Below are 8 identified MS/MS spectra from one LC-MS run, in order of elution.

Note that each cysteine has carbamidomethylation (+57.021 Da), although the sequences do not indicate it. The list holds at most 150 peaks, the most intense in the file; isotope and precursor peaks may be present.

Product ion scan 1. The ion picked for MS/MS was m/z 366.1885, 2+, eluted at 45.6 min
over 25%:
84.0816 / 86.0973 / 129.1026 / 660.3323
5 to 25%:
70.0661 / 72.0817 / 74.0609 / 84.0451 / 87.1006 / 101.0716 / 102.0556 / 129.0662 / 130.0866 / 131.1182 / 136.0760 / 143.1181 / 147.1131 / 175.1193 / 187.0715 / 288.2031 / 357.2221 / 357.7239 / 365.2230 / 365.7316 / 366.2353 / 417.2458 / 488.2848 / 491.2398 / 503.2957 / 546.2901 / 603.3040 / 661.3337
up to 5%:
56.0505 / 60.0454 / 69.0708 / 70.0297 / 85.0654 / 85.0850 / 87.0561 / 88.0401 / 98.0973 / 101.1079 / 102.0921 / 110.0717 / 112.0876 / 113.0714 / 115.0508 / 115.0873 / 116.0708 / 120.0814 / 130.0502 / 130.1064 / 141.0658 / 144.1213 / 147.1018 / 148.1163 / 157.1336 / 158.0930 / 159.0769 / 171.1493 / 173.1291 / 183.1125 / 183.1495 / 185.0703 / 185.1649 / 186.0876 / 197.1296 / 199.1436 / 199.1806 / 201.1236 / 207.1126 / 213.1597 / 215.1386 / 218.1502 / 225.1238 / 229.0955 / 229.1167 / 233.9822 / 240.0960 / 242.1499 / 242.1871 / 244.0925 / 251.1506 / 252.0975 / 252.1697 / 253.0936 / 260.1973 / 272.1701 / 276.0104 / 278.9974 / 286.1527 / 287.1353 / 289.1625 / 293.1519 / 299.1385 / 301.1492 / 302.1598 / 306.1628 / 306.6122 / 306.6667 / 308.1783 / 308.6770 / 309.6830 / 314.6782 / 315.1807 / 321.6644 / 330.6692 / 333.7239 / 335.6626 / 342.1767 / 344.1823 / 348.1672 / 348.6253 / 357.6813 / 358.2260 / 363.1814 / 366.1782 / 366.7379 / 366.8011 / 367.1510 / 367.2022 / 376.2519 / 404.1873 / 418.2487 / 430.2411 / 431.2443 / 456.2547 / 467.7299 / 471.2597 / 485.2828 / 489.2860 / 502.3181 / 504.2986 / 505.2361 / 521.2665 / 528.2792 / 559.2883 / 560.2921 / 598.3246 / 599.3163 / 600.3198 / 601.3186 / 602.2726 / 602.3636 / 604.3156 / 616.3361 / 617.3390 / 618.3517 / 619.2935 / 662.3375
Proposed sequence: AGGEEIR
Conf.: 99%
Formula: C29H50N10O12 | Error: +2.0 ppm
Fragment annotation: 175.12 -> y1; 288.20 -> y2; 417.25 -> y3; 546.29 -> y4; 302.16 -> y5++; 660.33 -> y6; 330.67 -> y6++; 129.07 -> b2; 186.09 -> b3; 528.28 -> y4-H2O; 293.15 -> y5-H2O++; 321.66 -> y6-H2O++; 101.07 -> a2; 158.09 -> a3; 87.06 -> int(GG-CO); 115.05 -> int(GG); 159.08 -> int(GE-CO); 187.07 -> int(GE); 244.09 -> int(GGE); 84.05 -> E-H2O immonium; 86.10 -> L/I immonium; 102.06 -> E immonium; 112.09 -> R-NH3 immonium; 87.10 -> L/I immonium M+1; 418.25 -> y3 M+1; 661.33 -> y6 M+1; 662.34 -> y6 M+2

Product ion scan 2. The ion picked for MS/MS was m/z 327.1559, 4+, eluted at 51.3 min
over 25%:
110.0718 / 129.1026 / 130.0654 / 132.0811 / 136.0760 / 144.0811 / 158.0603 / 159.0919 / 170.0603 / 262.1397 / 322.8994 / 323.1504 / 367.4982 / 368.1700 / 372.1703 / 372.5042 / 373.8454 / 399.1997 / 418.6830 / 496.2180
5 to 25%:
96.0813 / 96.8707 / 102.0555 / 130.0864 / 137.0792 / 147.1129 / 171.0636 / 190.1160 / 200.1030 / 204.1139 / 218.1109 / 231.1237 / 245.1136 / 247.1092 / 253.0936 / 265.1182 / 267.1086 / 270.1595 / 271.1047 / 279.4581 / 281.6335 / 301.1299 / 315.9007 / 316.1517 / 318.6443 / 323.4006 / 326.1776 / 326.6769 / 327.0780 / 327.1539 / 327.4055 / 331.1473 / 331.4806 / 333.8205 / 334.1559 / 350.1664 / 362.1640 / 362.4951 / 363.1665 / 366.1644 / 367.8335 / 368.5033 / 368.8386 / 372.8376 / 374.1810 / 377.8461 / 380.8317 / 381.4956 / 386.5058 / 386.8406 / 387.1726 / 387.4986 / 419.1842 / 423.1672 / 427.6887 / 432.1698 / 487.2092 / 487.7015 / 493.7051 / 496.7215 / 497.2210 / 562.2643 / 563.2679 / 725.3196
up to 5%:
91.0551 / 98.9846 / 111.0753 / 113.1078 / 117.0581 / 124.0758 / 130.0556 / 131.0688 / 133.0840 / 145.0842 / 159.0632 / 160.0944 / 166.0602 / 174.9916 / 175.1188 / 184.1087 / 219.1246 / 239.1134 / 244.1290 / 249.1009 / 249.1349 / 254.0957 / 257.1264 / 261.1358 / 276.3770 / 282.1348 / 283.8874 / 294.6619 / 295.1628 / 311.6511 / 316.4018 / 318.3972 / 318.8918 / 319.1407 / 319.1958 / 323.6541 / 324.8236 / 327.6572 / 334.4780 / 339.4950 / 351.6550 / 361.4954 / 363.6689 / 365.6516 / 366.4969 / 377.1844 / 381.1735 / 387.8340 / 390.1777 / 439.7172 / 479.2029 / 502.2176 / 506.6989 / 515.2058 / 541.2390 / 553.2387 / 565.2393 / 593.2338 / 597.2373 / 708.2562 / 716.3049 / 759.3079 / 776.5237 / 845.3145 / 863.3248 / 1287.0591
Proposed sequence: WKHEYYHDK
Conf.: 99%
Formula: C62H80N16O16 | Error: +0.5 ppm
Fragment annotation: 147.11 -> y1; 262.14 -> y2; 399.20 -> y3; 200.10 -> y3++; 562.26 -> y4; 281.63 -> y4++; 725.32 -> y5; 363.17 -> y5++; 427.69 -> y6++; 496.22 -> y7++; 331.15 -> y7+++; 373.85 -> y8+++; 129.10 -> y1-H2O; 130.09 -> y1-NH3; 244.13 -> y2-H2O; 245.11 -> y2-NH3; 418.68 -> y6-H2O++; 487.21 -> y7-H2O++; 487.70 -> y7-NH3++; 218.11 -> b3-NH3++; 322.90 -> p-NH3++++; 327.15 -> p++++; 593.23 -> int(HEYY); 102.06 -> E immonium; 110.07 -> H immonium; 136.08 -> Y immonium; 159.09 -> W immonium; 111.08 -> H immonium M+1; 137.08 -> Y immonium M+1; 160.09 -> W immonium M+1; 282.13 -> y4++ M+1; 323.15 -> p-NH3++++ M+1; 323.40 -> p-NH3++++ M+2; 323.65 -> p-NH3++++ M+3; 327.41 -> p++++ M+1; 327.66 -> p++++ M+2; 331.48 -> y7+++ M+1; 363.67 -> y5++ M+1; 374.18 -> y8+++ M+1; 419.18 -> y6-H2O++ M+1; 496.72 -> y7++ M+1; 497.22 -> y7++ M+2; 563.27 -> y4 M+1

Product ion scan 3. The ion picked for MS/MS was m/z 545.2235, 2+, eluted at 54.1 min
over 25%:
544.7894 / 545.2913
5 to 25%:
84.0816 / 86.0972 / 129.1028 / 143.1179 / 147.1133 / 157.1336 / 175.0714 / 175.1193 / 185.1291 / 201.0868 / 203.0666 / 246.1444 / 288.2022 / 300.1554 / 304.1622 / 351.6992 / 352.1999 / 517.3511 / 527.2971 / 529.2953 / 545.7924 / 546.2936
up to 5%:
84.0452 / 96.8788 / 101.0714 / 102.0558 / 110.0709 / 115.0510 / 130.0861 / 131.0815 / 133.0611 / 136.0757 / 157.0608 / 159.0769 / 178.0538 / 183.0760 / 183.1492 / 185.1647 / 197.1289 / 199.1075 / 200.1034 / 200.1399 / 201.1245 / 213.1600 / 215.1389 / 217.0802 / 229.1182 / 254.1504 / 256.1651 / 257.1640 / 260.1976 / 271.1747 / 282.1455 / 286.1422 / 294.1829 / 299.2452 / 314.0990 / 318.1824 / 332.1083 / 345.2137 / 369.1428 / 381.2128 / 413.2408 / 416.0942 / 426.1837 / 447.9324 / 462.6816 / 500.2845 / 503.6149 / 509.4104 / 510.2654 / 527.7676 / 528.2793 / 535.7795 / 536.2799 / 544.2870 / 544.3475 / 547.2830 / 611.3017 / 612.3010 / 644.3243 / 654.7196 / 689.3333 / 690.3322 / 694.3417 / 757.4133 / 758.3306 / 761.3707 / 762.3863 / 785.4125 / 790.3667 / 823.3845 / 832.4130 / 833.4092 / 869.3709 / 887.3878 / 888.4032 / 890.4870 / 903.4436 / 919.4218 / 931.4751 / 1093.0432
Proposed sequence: SDEM(+15.99)TESFK
Conf.: 90%
Formula: C44H68N10O20S | Error: -0.7 ppm
Fragment annotation: 147.11 -> y1; 294.18 -> y2; 381.21 -> y3; 510.27 -> y4; 611.30 -> y5; 758.33 -> y6; 887.39 -> y7; 203.07 -> b2; 332.11 -> b3; 129.10 -> y1-H2O; 130.09 -> y1-NH3; 694.34 -> y6-CH4SO; 823.38 -> y7-CH4SO; 869.37 -> y7-H2O; 314.10 -> b3-H2O; 175.07 -> a2; 84.05 -> E-H2O immonium; 84.08 -> K-NH3 immonium; 102.06 -> E immonium; 612.30 -> y5 M+1

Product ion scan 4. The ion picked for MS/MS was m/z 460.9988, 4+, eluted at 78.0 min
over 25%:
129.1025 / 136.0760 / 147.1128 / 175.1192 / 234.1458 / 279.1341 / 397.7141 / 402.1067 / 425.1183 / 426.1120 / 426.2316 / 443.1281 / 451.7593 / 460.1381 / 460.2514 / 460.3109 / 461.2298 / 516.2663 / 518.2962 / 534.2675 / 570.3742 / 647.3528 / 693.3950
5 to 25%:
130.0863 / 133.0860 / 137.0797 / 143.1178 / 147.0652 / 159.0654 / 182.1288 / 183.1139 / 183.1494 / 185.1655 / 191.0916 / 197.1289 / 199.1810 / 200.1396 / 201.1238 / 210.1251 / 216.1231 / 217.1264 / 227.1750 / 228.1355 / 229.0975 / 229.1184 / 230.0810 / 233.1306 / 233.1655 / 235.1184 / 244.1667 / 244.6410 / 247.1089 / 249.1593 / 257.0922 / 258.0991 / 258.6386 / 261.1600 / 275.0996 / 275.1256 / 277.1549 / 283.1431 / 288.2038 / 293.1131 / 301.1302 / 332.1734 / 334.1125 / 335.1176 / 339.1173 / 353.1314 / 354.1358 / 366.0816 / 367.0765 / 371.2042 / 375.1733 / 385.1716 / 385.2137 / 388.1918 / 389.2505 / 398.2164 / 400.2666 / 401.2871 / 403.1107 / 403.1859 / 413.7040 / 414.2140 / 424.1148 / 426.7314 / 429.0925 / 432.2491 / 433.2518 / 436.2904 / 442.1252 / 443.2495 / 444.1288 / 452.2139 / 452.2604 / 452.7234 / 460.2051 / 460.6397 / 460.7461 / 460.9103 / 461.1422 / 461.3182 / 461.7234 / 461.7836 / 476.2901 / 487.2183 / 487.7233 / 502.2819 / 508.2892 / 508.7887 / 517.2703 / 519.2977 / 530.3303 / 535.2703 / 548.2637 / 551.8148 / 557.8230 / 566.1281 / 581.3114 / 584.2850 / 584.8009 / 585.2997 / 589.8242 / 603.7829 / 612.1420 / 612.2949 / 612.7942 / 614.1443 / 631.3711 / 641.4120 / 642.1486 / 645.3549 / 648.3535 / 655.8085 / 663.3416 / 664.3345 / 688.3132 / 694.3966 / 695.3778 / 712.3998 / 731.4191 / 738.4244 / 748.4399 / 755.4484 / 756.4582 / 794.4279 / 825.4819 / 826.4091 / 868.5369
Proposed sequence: HHQLFYM(+15.99)LNAGIRPK
Conf.: 99%
Formula: C84H129N25O20S | Error: +5.1 ppm
Fragment annotation: 147.11 -> y1; 244.17 -> y2; 400.27 -> y3; 570.37 -> y5; 641.41 -> y6; 755.45 -> y7; 868.54 -> y8; 508.29 -> y9++; 589.82 -> y10++; 426.73 -> y14++++; 275.13 -> b2; 403.19 -> b3; 516.27 -> b4; 258.64 -> b4++; 663.34 -> b5; 332.17 -> b5++; 826.41 -> b6; 413.70 -> b6++; 487.22 -> b7++; 129.10 -> y1-H2O; 130.09 -> y1-NH3; 738.42 -> y7-NH3; 476.29 -> y9-CH4SO++; 557.82 -> y10-CH4SO++; 581.31 -> y10-NH3++; 385.17 -> b3-H2O; 655.81 -> b11-H2O++; 136.08 -> Y immonium; 137.08 -> Y immonium M+1; 487.72 -> b7++ M+1; 508.79 -> y9++ M+1; 517.27 -> b4 M+1; 756.46 -> y7 M+1

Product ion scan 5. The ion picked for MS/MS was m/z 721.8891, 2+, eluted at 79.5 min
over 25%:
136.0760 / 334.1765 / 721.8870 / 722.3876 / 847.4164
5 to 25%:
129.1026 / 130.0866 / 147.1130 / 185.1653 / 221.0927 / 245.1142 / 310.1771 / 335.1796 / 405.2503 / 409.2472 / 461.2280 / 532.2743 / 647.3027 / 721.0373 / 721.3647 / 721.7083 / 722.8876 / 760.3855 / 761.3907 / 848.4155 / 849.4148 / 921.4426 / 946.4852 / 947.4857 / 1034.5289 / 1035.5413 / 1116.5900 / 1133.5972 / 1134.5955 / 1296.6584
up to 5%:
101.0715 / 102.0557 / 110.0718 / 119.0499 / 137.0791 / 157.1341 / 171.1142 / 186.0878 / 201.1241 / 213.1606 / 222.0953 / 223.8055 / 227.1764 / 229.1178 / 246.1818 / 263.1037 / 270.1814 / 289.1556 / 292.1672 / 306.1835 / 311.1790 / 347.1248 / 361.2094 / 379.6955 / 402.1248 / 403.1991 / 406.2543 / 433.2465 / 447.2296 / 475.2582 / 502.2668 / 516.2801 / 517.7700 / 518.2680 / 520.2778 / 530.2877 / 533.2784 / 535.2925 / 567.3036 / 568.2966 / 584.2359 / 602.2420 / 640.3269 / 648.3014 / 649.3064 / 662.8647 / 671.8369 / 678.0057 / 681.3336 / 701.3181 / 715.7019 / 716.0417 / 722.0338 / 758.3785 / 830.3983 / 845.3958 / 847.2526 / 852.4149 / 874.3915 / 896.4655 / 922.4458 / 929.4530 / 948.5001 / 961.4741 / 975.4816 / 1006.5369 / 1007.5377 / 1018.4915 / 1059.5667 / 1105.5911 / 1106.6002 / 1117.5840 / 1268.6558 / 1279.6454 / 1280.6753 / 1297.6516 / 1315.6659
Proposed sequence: SRDTINAYIVYK
Conf.: 90%
Formula: C65H103N17O20 | Error: +4.9 ppm
Fragment annotation: 147.11 -> y1; 310.18 -> y2; 409.25 -> y3; 758.38 -> b7; 379.70 -> b7++; 921.44 -> b8; 461.23 -> b8++; 1034.53 -> b9; 517.77 -> b9++; 1133.60 -> b10; 567.30 -> b10++; 1296.66 -> b11; 129.10 -> y1-H2O; 130.09 -> y1-NH3; 292.17 -> y2-H2O; 1116.59 -> b10-NH3; 1279.65 -> b11-NH3; 640.33 -> b11-NH3++; 1006.54 -> a9; 721.89 -> p++; 136.08 -> Y immonium; 137.08 -> Y immonium M+1; 311.18 -> y2 M+1; 518.27 -> b9++ M+1; 722.39 -> p++ M+1; 722.89 -> p++ M+2; 922.45 -> b8 M+1; 1007.54 -> a9 M+1; 1035.54 -> b9 M+1; 1117.58 -> b10-NH3 M+1; 1134.60 -> b10 M+1; 1297.65 -> b11 M+1

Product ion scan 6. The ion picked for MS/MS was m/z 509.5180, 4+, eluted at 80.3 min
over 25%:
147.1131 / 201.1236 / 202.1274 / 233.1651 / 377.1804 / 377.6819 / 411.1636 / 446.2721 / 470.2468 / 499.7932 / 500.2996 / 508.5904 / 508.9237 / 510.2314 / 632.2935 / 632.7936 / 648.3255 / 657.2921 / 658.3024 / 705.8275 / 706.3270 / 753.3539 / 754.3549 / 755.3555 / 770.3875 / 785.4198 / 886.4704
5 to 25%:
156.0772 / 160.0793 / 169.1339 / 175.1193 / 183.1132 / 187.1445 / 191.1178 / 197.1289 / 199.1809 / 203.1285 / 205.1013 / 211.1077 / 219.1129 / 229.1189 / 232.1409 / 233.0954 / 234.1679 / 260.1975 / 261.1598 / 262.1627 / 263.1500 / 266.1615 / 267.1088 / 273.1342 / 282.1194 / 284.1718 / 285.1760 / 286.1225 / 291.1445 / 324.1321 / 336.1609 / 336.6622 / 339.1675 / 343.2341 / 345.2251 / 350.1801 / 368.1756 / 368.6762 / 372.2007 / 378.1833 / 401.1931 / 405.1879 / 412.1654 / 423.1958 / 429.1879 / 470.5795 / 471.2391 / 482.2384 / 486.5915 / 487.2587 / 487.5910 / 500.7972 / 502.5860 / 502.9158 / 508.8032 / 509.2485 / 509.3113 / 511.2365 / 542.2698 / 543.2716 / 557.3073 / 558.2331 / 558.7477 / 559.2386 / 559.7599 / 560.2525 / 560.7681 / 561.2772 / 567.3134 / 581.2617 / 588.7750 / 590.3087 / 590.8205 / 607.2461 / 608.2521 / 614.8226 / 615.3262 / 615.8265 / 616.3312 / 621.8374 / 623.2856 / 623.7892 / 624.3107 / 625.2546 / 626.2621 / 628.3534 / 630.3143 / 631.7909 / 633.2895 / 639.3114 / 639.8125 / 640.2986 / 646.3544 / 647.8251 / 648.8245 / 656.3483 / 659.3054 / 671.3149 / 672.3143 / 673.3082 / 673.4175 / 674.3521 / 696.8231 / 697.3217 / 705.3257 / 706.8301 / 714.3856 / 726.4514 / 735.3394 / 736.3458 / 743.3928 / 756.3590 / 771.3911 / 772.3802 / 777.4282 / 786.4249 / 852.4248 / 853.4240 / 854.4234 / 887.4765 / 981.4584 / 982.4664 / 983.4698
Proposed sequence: AFYQHLKPGSLM(+15.99)AETIGR
Conf.: 90%
Formula: C91H143N25O26S | Error: +3.5 ppm
Fragment annotation: 175.12 -> y1; 232.14 -> y2; 345.23 -> y3; 446.27 -> y4; 646.35 -> y6; 219.11 -> b2; 621.84 -> b11++; 557.31 -> y5-H2O; 191.12 -> a2

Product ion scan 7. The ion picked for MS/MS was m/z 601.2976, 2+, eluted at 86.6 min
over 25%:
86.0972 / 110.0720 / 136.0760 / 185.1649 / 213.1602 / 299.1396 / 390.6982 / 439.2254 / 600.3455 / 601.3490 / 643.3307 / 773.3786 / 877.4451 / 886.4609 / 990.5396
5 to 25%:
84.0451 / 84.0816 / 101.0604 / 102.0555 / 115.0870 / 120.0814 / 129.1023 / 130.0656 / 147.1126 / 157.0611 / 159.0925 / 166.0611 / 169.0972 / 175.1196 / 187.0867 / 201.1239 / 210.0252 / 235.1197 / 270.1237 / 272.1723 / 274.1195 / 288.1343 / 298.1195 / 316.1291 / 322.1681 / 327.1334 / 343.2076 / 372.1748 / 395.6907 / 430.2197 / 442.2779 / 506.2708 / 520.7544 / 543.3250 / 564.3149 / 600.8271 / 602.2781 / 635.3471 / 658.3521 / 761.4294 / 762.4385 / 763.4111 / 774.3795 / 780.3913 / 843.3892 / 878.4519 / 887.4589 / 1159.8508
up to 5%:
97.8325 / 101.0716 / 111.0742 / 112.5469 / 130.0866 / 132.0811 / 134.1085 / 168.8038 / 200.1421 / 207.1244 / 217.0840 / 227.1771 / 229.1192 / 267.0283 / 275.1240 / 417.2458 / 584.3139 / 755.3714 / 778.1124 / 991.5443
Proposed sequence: EWLDDTPGLR
Conf.: 99%
Formula: C53H80N14O18 | Error: +2.6 ppm
Fragment annotation: 175.12 -> y1; 442.28 -> y4; 543.33 -> y5; 658.35 -> y6; 773.38 -> y7; 886.46 -> y8; 316.13 -> b2; 755.37 -> y7-H2O; 298.12 -> b2-H2O; 102.06 -> a1; 288.13 -> a2; 84.05 -> E-H2O immonium; 86.10 -> L/I immonium; 159.09 -> W immonium; 774.38 -> y7 M+1; 887.46 -> y8 M+1
Probable co-eluting peptide: VILNQAFIER (2+), giving 213.16 -> b2; 417.25 -> y3; 564.31 -> y4; 635.35 -> y5; 763.41 -> y6; 990.54 -> y8

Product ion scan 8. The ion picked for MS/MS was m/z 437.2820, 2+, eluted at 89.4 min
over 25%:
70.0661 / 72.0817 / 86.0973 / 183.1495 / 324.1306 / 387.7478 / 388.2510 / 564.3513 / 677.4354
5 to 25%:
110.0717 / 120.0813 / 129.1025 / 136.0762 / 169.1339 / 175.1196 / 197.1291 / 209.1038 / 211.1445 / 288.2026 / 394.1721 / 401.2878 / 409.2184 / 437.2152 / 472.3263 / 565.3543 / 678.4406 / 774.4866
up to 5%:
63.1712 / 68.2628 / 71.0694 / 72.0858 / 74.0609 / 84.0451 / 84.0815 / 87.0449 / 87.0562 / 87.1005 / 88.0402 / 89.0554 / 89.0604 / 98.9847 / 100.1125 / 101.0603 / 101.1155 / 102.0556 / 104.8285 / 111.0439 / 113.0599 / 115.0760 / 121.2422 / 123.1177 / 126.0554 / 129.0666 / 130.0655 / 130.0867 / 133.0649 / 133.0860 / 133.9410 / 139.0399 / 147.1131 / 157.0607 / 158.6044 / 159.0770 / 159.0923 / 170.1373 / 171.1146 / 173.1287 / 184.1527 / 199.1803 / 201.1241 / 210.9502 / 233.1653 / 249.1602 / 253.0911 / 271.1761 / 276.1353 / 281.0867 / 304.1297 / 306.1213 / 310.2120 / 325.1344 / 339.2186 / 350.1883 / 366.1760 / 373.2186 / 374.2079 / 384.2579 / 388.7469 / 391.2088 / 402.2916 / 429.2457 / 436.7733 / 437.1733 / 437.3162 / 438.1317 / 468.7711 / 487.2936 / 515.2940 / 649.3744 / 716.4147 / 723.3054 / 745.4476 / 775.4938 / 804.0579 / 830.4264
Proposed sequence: VPLYLIR
Conf.: 99%
Formula: C43H72N10O9 | Error: +1.2 ppm
Fragment annotation: 175.12 -> y1; 288.20 -> y2; 401.29 -> y3; 564.35 -> y4; 677.44 -> y5; 339.22 -> y5++; 774.49 -> y6; 387.75 -> y6++; 197.13 -> b2; 310.21 -> b3; 271.18 -> y2-NH3; 384.26 -> y3-NH3; 169.13 -> a2; 183.15 -> int(PL-CO); 211.14 -> int(PL); 374.21 -> int(PLY); 487.29 -> int(PLYL); 70.07 -> P immonium; 72.08 -> V immonium; 86.10 -> L/I immonium; 136.08 -> Y immonium; 71.07 -> P immonium M+1; 87.10 -> L/I immonium M+1; 170.14 -> a2 M+1; 184.15 -> int(PL-CO) M+1; 388.25 -> y6++ M+1; 402.29 -> y3 M+1; 565.35 -> y4 M+1; 678.44 -> y5 M+1; 775.49 -> y6 M+1

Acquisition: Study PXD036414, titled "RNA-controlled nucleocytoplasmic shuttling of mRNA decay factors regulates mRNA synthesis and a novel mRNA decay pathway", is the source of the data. The biological material was derived from Saccharomyces cerevisiae. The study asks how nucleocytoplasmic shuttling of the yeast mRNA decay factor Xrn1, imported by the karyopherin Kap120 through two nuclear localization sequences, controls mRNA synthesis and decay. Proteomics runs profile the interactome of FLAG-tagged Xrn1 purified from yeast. The sample: treatment: anti-FLAG pull-down (bait Xrn1-FLAG); extract: SDS-PAGE in-gel tryptic digest. The enzyme used for digestion was trypsin. The mass spectrometer used was Q Exactive, with HCD as the fragmentation method.